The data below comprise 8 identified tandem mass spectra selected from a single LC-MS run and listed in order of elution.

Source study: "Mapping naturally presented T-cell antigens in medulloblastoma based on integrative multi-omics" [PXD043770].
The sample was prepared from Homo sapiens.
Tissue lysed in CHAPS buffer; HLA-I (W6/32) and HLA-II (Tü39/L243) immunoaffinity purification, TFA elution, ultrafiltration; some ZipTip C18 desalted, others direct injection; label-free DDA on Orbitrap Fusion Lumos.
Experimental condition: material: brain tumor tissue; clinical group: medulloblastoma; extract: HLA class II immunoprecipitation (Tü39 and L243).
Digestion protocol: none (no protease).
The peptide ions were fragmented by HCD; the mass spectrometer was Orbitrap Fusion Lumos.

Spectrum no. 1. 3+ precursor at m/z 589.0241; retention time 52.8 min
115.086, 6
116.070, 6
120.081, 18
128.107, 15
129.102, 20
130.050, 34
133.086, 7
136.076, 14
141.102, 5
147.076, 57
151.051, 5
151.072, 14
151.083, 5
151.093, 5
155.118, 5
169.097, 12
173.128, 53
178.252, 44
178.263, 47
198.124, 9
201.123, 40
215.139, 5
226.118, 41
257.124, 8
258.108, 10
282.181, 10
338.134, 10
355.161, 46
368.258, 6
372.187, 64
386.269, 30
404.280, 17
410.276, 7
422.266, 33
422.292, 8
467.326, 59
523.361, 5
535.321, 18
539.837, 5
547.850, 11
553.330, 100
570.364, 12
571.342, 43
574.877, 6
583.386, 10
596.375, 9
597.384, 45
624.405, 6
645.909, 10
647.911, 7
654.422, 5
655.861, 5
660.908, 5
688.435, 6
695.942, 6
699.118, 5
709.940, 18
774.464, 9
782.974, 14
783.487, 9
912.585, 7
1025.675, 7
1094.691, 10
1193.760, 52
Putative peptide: VTPALKLTKTIQVPQQ
Est. probability: 0.90
Share of listed intensity explained: 31%
Cleavages seen: 4 of 15
Taxon: Homo sapiens
Neutral mass: 1764.050 Da
Fragment matches:
115.086, 6 <?>
116.070, 6 <?>
120.081, 18 <?>
128.107, 15 <?>
129.102, 20 <?>
130.050, 34 <y1-NH3>
133.086, 7 <?>
136.076, 14 <?>
141.102, 5 <?>
147.076, 57 <y1>
151.051, 5 <?>
151.072, 14 <?>
151.083, 5 <?>
151.093, 5 <?>
155.118, 5 <?>
169.097, 12 <?>
173.128, 53 <a2>
178.252, 44 <?>
178.263, 47 <?>
198.124, 9 <?>
201.123, 40 <b2>
215.139, 5 <?>
226.118, 41 <?>
257.124, 8 <y2-H2O>
258.108, 10 <y2-NH3>
282.181, 10 <internal PAL>
338.134, 10 <?>
355.161, 46 <y3-NH3>
368.258, 6 <?>
372.187, 64 <y3>
386.269, 30 <?>
404.280, 17 <?>
410.276, 7 <internal PALK>
422.266, 33 <?>
422.292, 8 <?>
467.326, 59 <?>
523.361, 5 <internal PALKL>
535.321, 18 <?>
539.837, 5 <?>
547.850, 11 <?>
553.330, 100 <?>
570.364, 12 <?>
571.342, 43 <?>
574.877, 6 <b11-H2O^2>
583.386, 10 <?>
596.375, 9 <?>
597.384, 45 <?>
624.405, 6 <internal PALKLT>
645.909, 10 <?>
647.911, 7 <b12^2>
654.422, 5 <?>
655.861, 5 <?>
660.908, 5 <?>
688.435, 6 <b13-H2O^2>
695.942, 6 <?>
699.118, 5 <?>
709.940, 18 <?>
774.464, 9 <y14-NH3^2>
782.974, 14 <y14^2>
783.487, 9 <?>
912.585, 7 <?>
1025.675, 7 <?>
1094.691, 10 <?>
1193.760, 52 <?>

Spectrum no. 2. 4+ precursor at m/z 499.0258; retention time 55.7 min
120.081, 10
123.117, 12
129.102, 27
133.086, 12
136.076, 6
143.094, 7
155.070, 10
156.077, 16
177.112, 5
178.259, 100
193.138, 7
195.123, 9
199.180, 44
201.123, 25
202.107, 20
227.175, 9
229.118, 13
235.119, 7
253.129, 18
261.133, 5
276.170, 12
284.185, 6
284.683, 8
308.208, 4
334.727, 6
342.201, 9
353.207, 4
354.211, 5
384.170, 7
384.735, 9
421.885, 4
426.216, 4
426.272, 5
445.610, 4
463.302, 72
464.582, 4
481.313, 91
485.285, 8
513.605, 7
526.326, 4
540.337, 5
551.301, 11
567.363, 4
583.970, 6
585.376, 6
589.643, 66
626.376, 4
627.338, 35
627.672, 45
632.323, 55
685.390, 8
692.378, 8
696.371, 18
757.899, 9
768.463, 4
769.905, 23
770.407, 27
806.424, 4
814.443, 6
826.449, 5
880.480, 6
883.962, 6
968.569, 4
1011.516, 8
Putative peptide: IIDIFKPVRKHFDMPH
Est. probability: 0.99
Share of listed intensity explained: 42%
Cleavages seen: 9 of 15
Taxon: Homo sapiens
Neutral mass: 1992.074 Da
Fragment matches:
120.081, 10 <imm F>
123.117, 12 <?>
129.102, 27 <?>
133.086, 12 <?>
136.076, 6 <?>
143.094, 7 <?>
155.070, 10 <?>
156.077, 16 <y1>
177.112, 5 <?>
178.259, 100 <?>
193.138, 7 <?>
195.123, 9 <?>
199.180, 44 <a2>
201.123, 25 <?>
202.107, 20 <?>
227.175, 9 <b2>
229.118, 13 <?>
235.119, 7 <y2-H2O>
253.129, 18 <y2>
261.133, 5 <?>
276.170, 12 <?>
284.185, 6 <?>
284.683, 8 <?>
308.208, 4 <?>
334.727, 6 <?>
342.201, 9 <b3>
353.207, 4 <?>
354.211, 5 <?>
384.170, 7 <y3>
384.735, 9 <?>
421.885, 4 <y10^3>
426.216, 4 <?>
426.272, 5 <?>
445.610, 4 <?>
463.302, 72 <?>
464.582, 4 <y11^3>
481.313, 91 <?>
485.285, 8 <?>
513.605, 7 <y12^3>
526.326, 4 <?>
540.337, 5 <?>
551.301, 11 <y13^3>
567.363, 4 <?>
583.970, 6 <?>
585.376, 6 <?>
589.643, 66 <y14^3>
626.376, 4 <?>
627.338, 35 <y15^3>
627.672, 45 <y15^3 M+1>
632.323, 55 <y10^2>
685.390, 8 <?>
692.378, 8 <?>
696.371, 18 <y11^2>
757.899, 9 <?>
768.463, 4 <?>
769.905, 23 <y12^2>
770.407, 27 <y12^2 M+1>
806.424, 4 <?>
814.443, 6 <?>
826.449, 5 <y13^2>
880.480, 6 <?>
883.962, 6 <y14^2>
968.569, 4 <?>
1011.516, 8 <?>

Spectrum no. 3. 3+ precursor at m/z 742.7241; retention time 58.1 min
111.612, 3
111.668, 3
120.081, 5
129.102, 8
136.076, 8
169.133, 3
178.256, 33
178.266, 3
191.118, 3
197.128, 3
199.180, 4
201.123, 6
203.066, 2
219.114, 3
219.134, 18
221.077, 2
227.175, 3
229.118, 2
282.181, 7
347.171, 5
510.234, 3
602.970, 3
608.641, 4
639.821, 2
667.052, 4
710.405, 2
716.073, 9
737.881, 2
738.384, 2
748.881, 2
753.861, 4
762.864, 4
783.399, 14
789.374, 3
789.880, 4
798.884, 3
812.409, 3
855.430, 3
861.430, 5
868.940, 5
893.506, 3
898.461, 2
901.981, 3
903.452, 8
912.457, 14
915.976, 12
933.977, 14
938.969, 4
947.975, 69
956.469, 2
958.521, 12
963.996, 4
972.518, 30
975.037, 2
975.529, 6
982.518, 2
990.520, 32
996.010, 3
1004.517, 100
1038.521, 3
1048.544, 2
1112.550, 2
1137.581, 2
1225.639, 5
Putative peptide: ISVPDRDPASPLRM[+15.9949]ANSALIS
Est. probability: 0.90
Share of listed intensity explained: 49%
Cleavages seen: 8 of 20
Taxon: Homo sapiens
Neutral mass: 2225.150 Da
Fragment matches:
111.612, 3 <?>
111.668, 3 <?>
120.081, 5 <?>
129.102, 8 <?>
136.076, 8 <?>
169.133, 3 <internal VP-CO>
178.256, 33 <?>
178.266, 3 <?>
191.118, 3 <?>
197.128, 3 <internal VP>
199.180, 4 <internal LI-CO>
201.123, 6 <b2>
203.066, 2 <?>
219.114, 3 <?>
219.134, 18 <y2>
221.077, 2 <?>
227.175, 3 <internal LI>
229.118, 2 <?>
282.181, 7 <b3-H2O>
347.171, 5 <?>
510.234, 3 <?>
602.970, 3 <?>
608.641, 4 <?>
639.821, 2 <?>
667.052, 4 <?>
710.405, 2 <?>
716.073, 9 <?>
737.881, 2 <?>
738.384, 2 <?>
748.881, 2 <?>
753.861, 4 <?>
762.864, 4 <?>
783.399, 14 <b7>
789.374, 3 <?>
789.880, 4 <?>
798.884, 3 <?>
812.409, 3 <?>
855.430, 3 <?>
861.430, 5 <?>
868.940, 5 <b16^2>
893.506, 3 <?>
898.461, 2 <?>
901.981, 3 <?>
903.452, 8 <b17-H2O^2>
912.457, 14 <b17^2>
915.976, 12 <?>
933.977, 14 <?>
938.969, 4 <b18-H2O^2>
947.975, 69 <b18^2>
956.469, 2 <?>
958.521, 12 <?>
963.996, 4 <y18^2>
972.518, 30 <?>
975.037, 2 <?>
975.529, 6 <?>
982.518, 2 <?>
990.520, 32 <?>
996.010, 3 <b19-NH3^2>
1004.517, 100 <b19^2>
1038.521, 3 <b10>
1048.544, 2 <?>
1112.550, 2 <?>
1137.581, 2 <?>
1225.639, 5 <?>

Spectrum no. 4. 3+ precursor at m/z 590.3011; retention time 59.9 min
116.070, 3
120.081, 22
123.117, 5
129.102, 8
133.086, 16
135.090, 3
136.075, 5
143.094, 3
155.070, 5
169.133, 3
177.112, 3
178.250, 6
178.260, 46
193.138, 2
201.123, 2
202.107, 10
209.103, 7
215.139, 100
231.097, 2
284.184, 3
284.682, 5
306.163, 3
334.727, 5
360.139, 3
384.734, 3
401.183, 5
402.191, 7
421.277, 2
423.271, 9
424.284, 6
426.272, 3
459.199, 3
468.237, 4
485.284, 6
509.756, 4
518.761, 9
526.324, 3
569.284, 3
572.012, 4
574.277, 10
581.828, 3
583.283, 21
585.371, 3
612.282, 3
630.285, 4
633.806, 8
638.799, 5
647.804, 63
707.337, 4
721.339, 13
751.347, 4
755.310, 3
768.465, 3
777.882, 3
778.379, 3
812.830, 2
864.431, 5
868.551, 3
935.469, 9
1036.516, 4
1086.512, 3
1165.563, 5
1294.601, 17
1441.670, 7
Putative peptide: AHGERAELATEEFLPV
Est. probability: 0.99
Share of listed intensity explained: 58%
Cleavages seen: 9 of 15
Taxon: Homo sapiens
Neutral mass: 1767.881 Da
Fragment matches:
116.070, 3 <?>
120.081, 22 <imm F>
123.117, 5 <?>
129.102, 8 <?>
133.086, 16 <?>
135.090, 3 <?>
136.075, 5 <?>
143.094, 3 <?>
155.070, 5 <?>
169.133, 3 <?>
177.112, 3 <?>
178.250, 6 <?>
178.260, 46 <?>
193.138, 2 <?>
201.123, 2 <?>
202.107, 10 <?>
209.103, 7 <b2>
215.139, 100 <y2>
231.097, 2 <internal TE>
284.184, 3 <?>
284.682, 5 <?>
306.163, 3 <?>
334.727, 5 <?>
360.139, 3 <internal TEE>
384.734, 3 <?>
401.183, 5 <?>
402.191, 7 <?>
421.277, 2 <?>
423.271, 9 <?>
424.284, 6 <?>
426.272, 3 <?>
459.199, 3 <?>
468.237, 4 <b9^2>
485.284, 6 <?>
509.756, 4 <b10-H2O^2>
518.761, 9 <b10^2>
526.324, 3 <?>
569.284, 3 <?>
572.012, 4 <?>
574.277, 10 <b11-H2O^2>
581.828, 3 <?>
583.283, 21 <b11^2>
585.371, 3 <?>
612.282, 3 <?>
630.285, 4 <?>
633.806, 8 <?>
638.799, 5 <b12-H2O^2>
647.804, 63 <b12^2>
707.337, 4 <?>
721.339, 13 <b13^2>
751.347, 4 <b7>
755.310, 3 <?>
768.465, 3 <?>
777.882, 3 <b14^2>
778.379, 3 <b14^2 M+1>
812.830, 2 <?>
864.431, 5 <b8>
868.551, 3 <?>
935.469, 9 <b9>
1036.516, 4 <b10>
1086.512, 3 <?>
1165.563, 5 <b11>
1294.601, 17 <b12>
1441.670, 7 <b13>

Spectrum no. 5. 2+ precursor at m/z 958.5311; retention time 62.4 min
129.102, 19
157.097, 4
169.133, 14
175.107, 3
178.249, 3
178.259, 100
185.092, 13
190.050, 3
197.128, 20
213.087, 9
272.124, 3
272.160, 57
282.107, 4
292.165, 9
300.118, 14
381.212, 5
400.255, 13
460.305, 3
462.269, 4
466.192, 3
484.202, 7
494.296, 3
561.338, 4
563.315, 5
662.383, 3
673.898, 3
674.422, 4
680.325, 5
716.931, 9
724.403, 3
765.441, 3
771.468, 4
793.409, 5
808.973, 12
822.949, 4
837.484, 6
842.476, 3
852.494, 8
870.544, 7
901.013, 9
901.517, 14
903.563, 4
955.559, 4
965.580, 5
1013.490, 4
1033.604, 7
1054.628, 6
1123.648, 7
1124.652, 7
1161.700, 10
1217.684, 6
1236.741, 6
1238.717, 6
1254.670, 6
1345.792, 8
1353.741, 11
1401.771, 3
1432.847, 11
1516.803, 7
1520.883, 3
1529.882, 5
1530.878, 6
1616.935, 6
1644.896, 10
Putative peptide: DPSPSPVLGYKIVYKPVG
Est. probability: 0.99
Share of listed intensity explained: 59%
Cleavages seen: 12 of 17
Taxon: Homo sapiens
Neutral mass: 1915.048 Da
Fragment matches:
129.102, 19 <?>
157.097, 4 <y2-H2O>
169.133, 14 <internal PV-CO>
175.107, 3 <y2>
178.249, 3 <?>
178.259, 100 <?>
185.092, 13 <a2>
190.050, 3 <?>
197.128, 20 <internal PV>
213.087, 9 <b2>
272.124, 3 <a3>
272.160, 57 <y3>
282.107, 4 <b3-H2O>
292.165, 9 <internal YK>
300.118, 14 <b3>
381.212, 5 <internal PSPV>
400.255, 13 <y4>
460.305, 3 <?>
462.269, 4 <internal LGYK>
466.192, 3 <b5-H2O>
484.202, 7 <b5>
494.296, 3 <internal PSPVL>
561.338, 4 <?>
563.315, 5 <y5>
662.383, 3 <y6>
673.898, 3 <?>
674.422, 4 <?>
680.325, 5 <b7>
716.931, 9 <y13^2>
724.403, 3 <?>
765.441, 3 <?>
771.468, 4 <?>
793.409, 5 <b8>
808.973, 12 <y15^2>
822.949, 4 <b15^2>
837.484, 6 <?>
842.476, 3 <?>
852.494, 8 <y16^2>
870.544, 7 <?>
901.013, 9 <y17^2>
901.517, 14 <y17^2 M+1>
903.563, 4 <y8>
955.559, 4 <?>
965.580, 5 <?>
1013.490, 4 <b10>
1033.604, 7 <?>
1054.628, 6 <?>
1123.648, 7 <y10>
1124.652, 7 <y10 M+1>
1161.700, 10 <?>
1217.684, 6 <?>
1236.741, 6 <y11>
1238.717, 6 <?>
1254.670, 6 <b12>
1345.792, 8 <?>
1353.741, 11 <b13>
1401.771, 3 <?>
1432.847, 11 <y13>
1516.803, 7 <b14>
1520.883, 3 <?>
1529.882, 5 <?>
1530.878, 6 <?>
1616.935, 6 <y15>
1644.896, 10 <b15>

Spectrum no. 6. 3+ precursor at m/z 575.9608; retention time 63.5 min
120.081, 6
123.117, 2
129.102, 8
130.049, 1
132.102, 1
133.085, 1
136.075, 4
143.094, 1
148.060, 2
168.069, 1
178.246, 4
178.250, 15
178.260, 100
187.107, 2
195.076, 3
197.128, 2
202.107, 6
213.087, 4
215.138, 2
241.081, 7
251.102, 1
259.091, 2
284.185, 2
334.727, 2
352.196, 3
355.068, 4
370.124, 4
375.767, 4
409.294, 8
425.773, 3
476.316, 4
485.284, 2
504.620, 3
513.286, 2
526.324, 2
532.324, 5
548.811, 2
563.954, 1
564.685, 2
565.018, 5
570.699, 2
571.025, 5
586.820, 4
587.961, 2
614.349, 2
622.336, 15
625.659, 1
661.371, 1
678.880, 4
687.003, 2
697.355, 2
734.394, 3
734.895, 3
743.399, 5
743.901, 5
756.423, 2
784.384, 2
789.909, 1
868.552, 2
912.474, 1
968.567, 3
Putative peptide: [-17.0265]-QEEIAFLKKLHEEE
Est. probability: 0.99
Share of listed intensity explained: 24%
Cleavages seen: 8 of 13
Taxon: Homo sapiens
Neutral mass: 1724.861 Da
Fragment matches:
120.081, 6 <imm F>
123.117, 2 <?>
129.102, 8 <?>
130.049, 1 <y1-H2O>
132.102, 1 <?>
133.085, 1 <?>
136.075, 4 <?>
143.094, 1 <?>
148.060, 2 <y1>
168.069, 1 <?>
178.246, 4 <?>
178.250, 15 <?>
178.260, 100 <?>
187.107, 2 <?>
195.076, 3 <?>
197.128, 2 <?>
202.107, 6 <?>
213.087, 4 <a2>
215.138, 2 <?>
241.081, 7 <b2>
251.102, 1 <?>
259.091, 2 <y2-H2O>
284.185, 2 <?>
334.727, 2 <?>
352.196, 3 <?>
355.068, 4 <?>
370.124, 4 <b3>
375.767, 4 <?>
409.294, 8 <?>
425.773, 3 <?>
476.316, 4 <?>
485.284, 2 <?>
504.620, 3 <?>
513.286, 2 <y8^2>
526.324, 2 <?>
532.324, 5 <?>
548.811, 2 <?>
563.954, 1 <?>
564.685, 2 <?>
565.018, 5 <?>
570.699, 2 <?>
571.025, 5 <?>
586.820, 4 <y9^2>
587.961, 2 <?>
614.349, 2 <?>
622.336, 15 <y10^2>
625.659, 1 <?>
661.371, 1 <?>
678.880, 4 <y11^2>
687.003, 2 <?>
697.355, 2 <?>
734.394, 3 <y12-H2O^2>
734.895, 3 <y12-H2O^2 M+1>
743.399, 5 <y12^2>
743.901, 5 <y12^2 M+1>
756.423, 2 <?>
784.384, 2 <y6>
789.909, 1 <b13^2>
868.552, 2 <?>
912.474, 1 <y7>
968.567, 3 <?>

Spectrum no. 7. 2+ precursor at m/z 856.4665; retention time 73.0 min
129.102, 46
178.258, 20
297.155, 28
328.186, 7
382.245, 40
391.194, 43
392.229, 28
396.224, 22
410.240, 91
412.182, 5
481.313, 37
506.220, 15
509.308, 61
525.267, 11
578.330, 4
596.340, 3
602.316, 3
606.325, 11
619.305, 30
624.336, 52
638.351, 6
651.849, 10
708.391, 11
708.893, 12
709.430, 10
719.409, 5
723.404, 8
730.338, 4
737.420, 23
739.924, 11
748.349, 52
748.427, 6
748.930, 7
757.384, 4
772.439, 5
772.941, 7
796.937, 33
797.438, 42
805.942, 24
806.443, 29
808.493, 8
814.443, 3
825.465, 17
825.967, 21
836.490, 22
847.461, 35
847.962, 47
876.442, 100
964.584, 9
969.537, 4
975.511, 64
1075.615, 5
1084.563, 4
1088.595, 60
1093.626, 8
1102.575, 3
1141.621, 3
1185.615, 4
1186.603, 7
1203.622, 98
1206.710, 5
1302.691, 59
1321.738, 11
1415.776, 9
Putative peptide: [-17.0265]-QGKIVDLVKELDRDT
Est. probability: 0.99
Share of listed intensity explained: 82%
Cleavages seen: 12 of 14
Taxon: Homo sapiens
Neutral mass: 1710.918 Da
Fragment matches:
129.102, 46 <?>
178.258, 20 <?>
297.155, 28 <b3>
328.186, 7 <internal IVD>
382.245, 40 <a4>
391.194, 43 <y3>
392.229, 28 <b4-H2O>
396.224, 22 <?>
410.240, 91 <b4>
412.182, 5 <?>
481.313, 37 <a5>
506.220, 15 <y4>
509.308, 61 <b5>
525.267, 11 <?>
578.330, 4 <?>
596.340, 3 <a6>
602.316, 3 <y10^2>
606.325, 11 <b6-H2O>
619.305, 30 <y5>
624.336, 52 <b6>
638.351, 6 <?>
651.849, 10 <y11^2>
708.391, 11 <y12^2>
708.893, 12 <y12^2 M+1>
709.430, 10 <?>
719.409, 5 <b7-H2O>
723.404, 8 <?>
730.338, 4 <y6-H2O>
737.420, 23 <b7>
739.924, 11 <?>
748.349, 52 <y6>
748.427, 6 <?>
748.930, 7 <?>
757.384, 4 <?>
772.439, 5 <y13^2>
772.941, 7 <y13^2 M+1>
796.937, 33 <b14^2>
797.438, 42 <b14^2 M+1>
805.942, 24 <?>
806.443, 29 <?>
808.493, 8 <a8>
814.443, 3 <?>
825.465, 17 <?>
825.967, 21 <?>
836.490, 22 <b8>
847.461, 35 <parent-H2O^2>
847.962, 47 <parent-H2O^2 M+1>
876.442, 100 <y7>
964.584, 9 <b9>
969.537, 4 <?>
975.511, 64 <y8>
1075.615, 5 <b10-H2O>
1084.563, 4 <?>
1088.595, 60 <y9>
1093.626, 8 <b10>
1102.575, 3 <?>
1141.621, 3 <?>
1185.615, 4 <y10-H2O>
1186.603, 7 <y10-NH3>
1203.622, 98 <y10>
1206.710, 5 <b11>
1302.691, 59 <y11>
1321.738, 11 <b12>
1415.776, 9 <y12>

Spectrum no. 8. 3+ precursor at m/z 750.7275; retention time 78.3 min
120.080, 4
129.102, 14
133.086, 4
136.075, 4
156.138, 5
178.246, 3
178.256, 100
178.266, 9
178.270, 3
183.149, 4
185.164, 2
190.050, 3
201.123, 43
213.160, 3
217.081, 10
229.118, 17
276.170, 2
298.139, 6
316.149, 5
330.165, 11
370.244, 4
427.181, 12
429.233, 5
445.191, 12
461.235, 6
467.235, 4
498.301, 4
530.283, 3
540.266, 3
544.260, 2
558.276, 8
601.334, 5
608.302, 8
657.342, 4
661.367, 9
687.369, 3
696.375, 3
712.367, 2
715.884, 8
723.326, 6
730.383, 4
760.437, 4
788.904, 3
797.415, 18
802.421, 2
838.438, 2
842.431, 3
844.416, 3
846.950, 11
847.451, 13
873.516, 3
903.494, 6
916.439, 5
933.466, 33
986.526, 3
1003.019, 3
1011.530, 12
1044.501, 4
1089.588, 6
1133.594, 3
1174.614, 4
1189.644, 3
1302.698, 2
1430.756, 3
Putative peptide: DISELVYGAKLQPLDFKENA
Est. probability: 0.99
Share of listed intensity explained: 62%
Cleavages seen: 14 of 19
Taxon: Homo sapiens
Neutral mass: 2249.161 Da
Fragment matches:
120.080, 4 <imm F>
129.102, 14 <?>
133.086, 4 <?>
136.075, 4 <imm Y>
156.138, 5 <?>
178.246, 3 <?>
178.256, 100 <?>
178.266, 9 <?>
178.270, 3 <?>
183.149, 4 <?>
185.164, 2 <internal LV-CO>
190.050, 3 <?>
201.123, 43 <a2>
213.160, 3 <internal LV>
217.081, 10 <internal SE>
229.118, 17 <b2>
276.170, 2 <internal FK>
298.139, 6 <b3-H2O>
316.149, 5 <b3>
330.165, 11 <internal ISE>
370.244, 4 <internal KLQ>
427.181, 12 <b4-H2O>
429.233, 5 <internal SELV>
445.191, 12 <b4>
461.235, 6 <y4>
467.235, 4 <y8^2>
498.301, 4 <?>
530.283, 3 <a5>
540.266, 3 <b5-H2O>
544.260, 2 <?>
558.276, 8 <b5>
601.334, 5 <internal PLDFK>
608.302, 8 <y5>
657.342, 4 <b6>
661.367, 9 <?>
687.369, 3 <y12^2>
696.375, 3 <?>
712.367, 2 <?>
715.884, 8 <y13^2>
723.326, 6 <y6>
730.383, 4 <?>
760.437, 4 <?>
788.904, 3 <y14-NH3^2>
797.415, 18 <y14^2>
802.421, 2 <?>
838.438, 2 <y15-NH3^2>
842.431, 3 <?>
844.416, 3 <?>
846.950, 11 <y15^2>
847.451, 13 <y15^2 M+1>
873.516, 3 <?>
903.494, 6 <y16^2>
916.439, 5 <y8-NH3>
933.466, 33 <y8>
986.526, 3 <?>
1003.019, 3 <y18-NH3^2>
1011.530, 12 <y18^2>
1044.501, 4 <y9-NH3>
1089.588, 6 <?>
1133.594, 3 <?>
1174.614, 4 <y10>
1189.644, 3 <b11>
1302.698, 2 <y11>
1430.756, 3 <y13>